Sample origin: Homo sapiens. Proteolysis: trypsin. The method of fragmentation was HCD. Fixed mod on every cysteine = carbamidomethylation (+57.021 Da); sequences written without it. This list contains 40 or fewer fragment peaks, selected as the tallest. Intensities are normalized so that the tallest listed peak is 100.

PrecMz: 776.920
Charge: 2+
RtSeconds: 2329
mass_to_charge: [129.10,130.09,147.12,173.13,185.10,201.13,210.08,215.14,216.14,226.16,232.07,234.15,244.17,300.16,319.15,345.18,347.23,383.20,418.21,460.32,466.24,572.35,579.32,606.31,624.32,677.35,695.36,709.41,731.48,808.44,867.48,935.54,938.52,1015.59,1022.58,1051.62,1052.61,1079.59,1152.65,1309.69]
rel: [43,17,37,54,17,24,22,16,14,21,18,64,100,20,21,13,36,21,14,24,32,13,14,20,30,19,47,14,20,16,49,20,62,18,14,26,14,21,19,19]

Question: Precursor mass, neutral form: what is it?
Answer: Multiplying (m/z − 1.00728) by 2 gives a neutral mass of 1551.825 Da.

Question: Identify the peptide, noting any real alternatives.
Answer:
* AN[Deamidated]LTTLAGTHTNIPK - 90%

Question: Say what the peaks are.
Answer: {"y1": 147.12, "y2": 244.17, "y5": 572.35, "y6": 709.41, "y8": 867.48, "y9": 938.52, "y11": 1152.65, "b3": 300.16, "b13": 1309.69, "y1-H2O": 129.10, "y1-NH3": 130.09, "y2-H2O": 226.16, "b4-H2O": 383.20, "b14-NH3^2": 695.36}

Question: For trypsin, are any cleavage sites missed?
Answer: There are none.

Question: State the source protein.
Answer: Dipeptidase 1 (DPEP1, P16444), residues 56 to 70.